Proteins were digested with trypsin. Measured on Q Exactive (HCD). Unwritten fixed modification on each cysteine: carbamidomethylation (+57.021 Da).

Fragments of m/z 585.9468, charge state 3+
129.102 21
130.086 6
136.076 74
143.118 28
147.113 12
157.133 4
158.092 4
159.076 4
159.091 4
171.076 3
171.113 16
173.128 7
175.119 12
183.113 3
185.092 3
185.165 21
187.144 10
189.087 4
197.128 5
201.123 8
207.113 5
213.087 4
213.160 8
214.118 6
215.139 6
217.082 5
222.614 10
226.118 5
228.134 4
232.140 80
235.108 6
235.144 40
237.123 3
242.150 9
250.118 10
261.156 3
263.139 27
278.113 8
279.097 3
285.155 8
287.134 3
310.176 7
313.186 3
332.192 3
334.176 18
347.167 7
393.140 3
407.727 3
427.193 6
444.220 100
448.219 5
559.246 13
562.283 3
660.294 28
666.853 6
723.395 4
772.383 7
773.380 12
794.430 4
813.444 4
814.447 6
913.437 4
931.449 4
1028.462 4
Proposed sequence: VYAVNYDGTLTDPDGR
ID confidence: 99%
Monoisotopic mass: 1754.8111 Da; Precursor mass error: +4.2 ppm; Backbone bonds with an ion: 10 of 15; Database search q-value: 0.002; Observed mass: 1754.819 Da
Marked peaks:
175.119: y1+
232.140: y2+
347.167: y3+
444.220: y4+
222.614: y4++
559.246: y5+
660.294: y6+
773.380: y7+
931.449: y9+
263.139: b2+
334.176: b3+
158.092: y1-NH3+
427.193: y4-NH3+
913.437: y9-H2O+
1028.462: y10-H2O+
235.144: a2+
143.118: AV-CO internal
159.076: GT internal
171.113: AV internal
185.092: DP-CO internal
187.144: TL-CO internal
189.087: TD-CO internal
197.128: TL-H2O internal
207.113: YA-CO internal
213.087: DP internal
214.118: VN internal
215.139: TL internal
217.082: TD internal
235.108: YA internal
250.118: NY-CO internal
278.113: NY internal
279.097: YD internal
285.155: AVN internal
393.140: NYD internal
448.219: YAVN internal
136.076: imm. Y